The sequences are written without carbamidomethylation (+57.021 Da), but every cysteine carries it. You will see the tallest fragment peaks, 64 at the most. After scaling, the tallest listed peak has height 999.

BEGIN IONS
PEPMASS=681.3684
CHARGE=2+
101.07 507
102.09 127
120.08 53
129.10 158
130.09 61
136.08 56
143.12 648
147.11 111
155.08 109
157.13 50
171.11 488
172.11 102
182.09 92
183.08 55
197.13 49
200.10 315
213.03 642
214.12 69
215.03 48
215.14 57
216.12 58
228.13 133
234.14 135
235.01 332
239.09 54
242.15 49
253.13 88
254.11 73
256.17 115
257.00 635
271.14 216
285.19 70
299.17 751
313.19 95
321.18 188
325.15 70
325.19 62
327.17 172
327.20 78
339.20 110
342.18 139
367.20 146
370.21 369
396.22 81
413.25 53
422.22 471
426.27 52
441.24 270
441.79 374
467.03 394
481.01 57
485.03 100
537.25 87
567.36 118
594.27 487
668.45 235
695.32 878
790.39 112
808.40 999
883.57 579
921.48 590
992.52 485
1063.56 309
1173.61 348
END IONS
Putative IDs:
1. AVQAAILTGDTSSK, 99%
Mods: none
Precursor error: +1.8 ppm
Matched intensity: 63%
Backbone bonds with an ion: 12 of 13
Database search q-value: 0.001
Residues the ladder does not order: A1-V2
Fragment ions: 101.07: imm. Q | 129.10: y1-H2O | 130.09: y1-NH3 | 143.12: a2 | 147.11: y1 | 171.11: b2 | 172.11: int(QA-CO) | 197.13: int(LT-H2O) | 200.10: int(QA) | 215.14: int(LT) | 228.13: int(VQ) | 234.14: y2 | 256.17: int(AAI) | 271.14: int(QAA) | 299.17: b3 | 321.18: y3 | 370.21: b4 | 413.25: a5 | 422.22: y4 | 441.24: b5 | 537.25: y5 | 594.27: y6 | 695.32: y7 | 790.39: y8-H2O | 808.40: y8 | 921.48: y9 | 992.52: y10 | 1063.56: y11 | 1173.61: y12-H2O

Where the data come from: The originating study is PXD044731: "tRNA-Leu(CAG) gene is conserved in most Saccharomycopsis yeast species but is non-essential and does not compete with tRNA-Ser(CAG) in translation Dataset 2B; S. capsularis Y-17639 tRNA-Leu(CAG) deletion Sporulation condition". The biological material was derived from Saccharomycopsis capsularis. The study asks whether the conserved tRNA-Leu(CAG) gene in Saccharomycopsis yeasts, which translate CUG as serine, contributes to translation, particularly during sporulation. This dataset covers a tRNA-Leu(CAG) deletion strain of S. capsularis grown under sporulation conditions, analysed by shotgun proteomics to check how CUG codons are translated. Sample conditions: strain: NRRL Y-17639; genotype: tRNA-Leu(CAG) deletion; material: cells; treatment: sporulation condition; medium: YM agar; time: 24 days at 25 °C. The peptides come from proteins digested with trypsin. Measurements were performed with Q Exactive as the instrument. These are deconvoluted peaks, so an ion of higher charge, the precursor included, can appear at its 1+ m/z.